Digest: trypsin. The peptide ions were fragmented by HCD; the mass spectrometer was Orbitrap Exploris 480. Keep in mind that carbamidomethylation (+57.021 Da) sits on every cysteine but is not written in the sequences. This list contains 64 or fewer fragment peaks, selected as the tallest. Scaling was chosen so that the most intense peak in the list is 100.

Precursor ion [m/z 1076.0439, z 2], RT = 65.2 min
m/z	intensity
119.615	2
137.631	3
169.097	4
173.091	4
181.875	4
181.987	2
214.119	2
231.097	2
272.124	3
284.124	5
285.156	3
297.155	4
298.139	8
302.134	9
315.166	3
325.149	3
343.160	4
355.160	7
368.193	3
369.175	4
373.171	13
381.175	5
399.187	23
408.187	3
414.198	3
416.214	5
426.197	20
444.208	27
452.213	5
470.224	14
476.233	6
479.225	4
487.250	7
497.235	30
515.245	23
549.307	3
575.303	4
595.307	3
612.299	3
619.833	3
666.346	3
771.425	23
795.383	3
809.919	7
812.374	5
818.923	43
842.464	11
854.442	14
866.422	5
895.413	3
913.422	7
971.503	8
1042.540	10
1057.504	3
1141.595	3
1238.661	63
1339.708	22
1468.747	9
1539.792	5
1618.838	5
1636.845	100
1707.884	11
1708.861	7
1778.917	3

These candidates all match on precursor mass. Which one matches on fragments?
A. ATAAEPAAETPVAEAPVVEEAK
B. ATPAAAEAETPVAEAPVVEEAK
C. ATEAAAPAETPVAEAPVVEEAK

Choice C (ATEAAAPAETPVAEAPVVEEAK). Matching the b and y ions to the spectrum gives 20 for A, 16 for B and 25 for C.

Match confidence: confident, 99%
Assignments: y(4)+ at 476.233 | y(5)+ at 575.303 | y(7)+ at 771.425 | y(8)+ at 842.464 | y(9)+ at 971.503 | y(10)+ at 1042.540 | y(11)+ at 1141.595 | y(12)+ at 1238.661 | y(12)++ at 619.833 | y(13)+ at 1339.708 | y(14)+ at 1468.747 | y(15)+ at 1539.792 | y(16)+ at 1636.845 | y(16)++ at 818.923 | y(17)+ at 1707.884 | y(17)++ at 854.442 | y(18)+ at 1778.917 | b(2)+ at 173.091 | b(3)+ at 302.134 | b(4)+ at 373.171 | b(5)+ at 444.208 | b(6)+ at 515.245 | b(7)+ at 612.299 | b(9)+ at 812.374 | b(10)+ at 913.422 | y(16)-H2O+ at 1618.838 | y(16)-H2O++ at 809.919 | b(3)-H2O+ at 284.124 | b(4)-H2O+ at 355.160 | b(5)-H2O+ at 426.197 | b(6)-H2O+ at 497.235 | b(10)-H2O+ at 895.413 | a(5)+ at 416.214 | a(6)+ at 487.250 | AP internal at 169.097 | AAA internal at 214.119 | TE internal at 231.097 | EAA internal at 272.124 | PAE internal at 298.139 | EAAA internal at 343.160 | APAE internal at 369.175 | PAET internal at 399.187 | PAETPV internal at 595.307